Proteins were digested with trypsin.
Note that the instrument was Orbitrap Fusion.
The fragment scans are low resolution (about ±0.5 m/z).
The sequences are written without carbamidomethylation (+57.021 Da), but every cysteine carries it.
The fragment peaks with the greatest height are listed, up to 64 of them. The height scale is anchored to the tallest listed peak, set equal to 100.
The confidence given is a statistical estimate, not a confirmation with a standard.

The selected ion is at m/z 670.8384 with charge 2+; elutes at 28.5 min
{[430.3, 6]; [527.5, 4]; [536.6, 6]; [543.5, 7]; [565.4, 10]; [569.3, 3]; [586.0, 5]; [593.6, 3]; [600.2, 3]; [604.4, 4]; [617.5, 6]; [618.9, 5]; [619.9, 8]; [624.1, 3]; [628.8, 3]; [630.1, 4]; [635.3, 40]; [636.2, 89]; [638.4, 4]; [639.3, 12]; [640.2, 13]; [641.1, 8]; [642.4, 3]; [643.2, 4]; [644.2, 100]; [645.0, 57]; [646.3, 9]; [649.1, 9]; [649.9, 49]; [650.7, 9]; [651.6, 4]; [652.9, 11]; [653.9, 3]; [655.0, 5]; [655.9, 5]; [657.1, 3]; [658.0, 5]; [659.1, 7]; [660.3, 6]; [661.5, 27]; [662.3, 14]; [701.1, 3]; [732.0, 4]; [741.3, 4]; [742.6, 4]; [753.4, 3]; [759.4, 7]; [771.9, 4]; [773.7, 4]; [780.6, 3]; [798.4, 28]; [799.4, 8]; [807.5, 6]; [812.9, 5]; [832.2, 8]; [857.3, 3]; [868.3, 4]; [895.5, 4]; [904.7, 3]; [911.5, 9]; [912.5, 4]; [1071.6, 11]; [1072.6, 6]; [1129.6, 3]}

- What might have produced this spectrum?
  1) IGVCLGTACYVK (99%)

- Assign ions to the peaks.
  430.3 [b4], 543.5 [b5], 569.3 [y4], 600.2 [b6], 640.2 [y5], 741.3 [y6], 798.4 [y7], 799.4 [y7 iso1], 911.5 [y8], 912.5 [y8 iso1], 1071.6 [y9], 1072.6 [y9 iso1]

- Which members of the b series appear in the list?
  b4, b5 and b6.